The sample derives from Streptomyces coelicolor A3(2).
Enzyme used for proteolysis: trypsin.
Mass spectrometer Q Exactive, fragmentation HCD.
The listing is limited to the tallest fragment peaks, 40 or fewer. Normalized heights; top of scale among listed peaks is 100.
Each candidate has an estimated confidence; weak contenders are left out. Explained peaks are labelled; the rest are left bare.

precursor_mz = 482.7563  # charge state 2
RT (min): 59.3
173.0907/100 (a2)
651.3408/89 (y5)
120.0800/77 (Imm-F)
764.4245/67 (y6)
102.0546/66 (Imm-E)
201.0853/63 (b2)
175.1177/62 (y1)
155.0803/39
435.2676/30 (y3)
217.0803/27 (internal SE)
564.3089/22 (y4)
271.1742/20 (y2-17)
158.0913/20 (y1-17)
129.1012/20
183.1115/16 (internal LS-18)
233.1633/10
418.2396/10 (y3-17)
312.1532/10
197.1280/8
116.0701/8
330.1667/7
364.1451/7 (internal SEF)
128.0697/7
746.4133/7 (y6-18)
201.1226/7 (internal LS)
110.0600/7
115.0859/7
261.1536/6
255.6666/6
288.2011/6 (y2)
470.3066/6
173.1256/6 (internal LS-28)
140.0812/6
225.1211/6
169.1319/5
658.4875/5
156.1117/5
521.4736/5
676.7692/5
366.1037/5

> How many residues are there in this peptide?
The peptide has 8 residues.

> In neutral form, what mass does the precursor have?
Multiplying (m/z − 1.00728) by 2 gives a neutral mass of 963.498 Da.

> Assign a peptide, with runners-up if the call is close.
AELSEFLR
How sure: near certain

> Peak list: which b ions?
b2.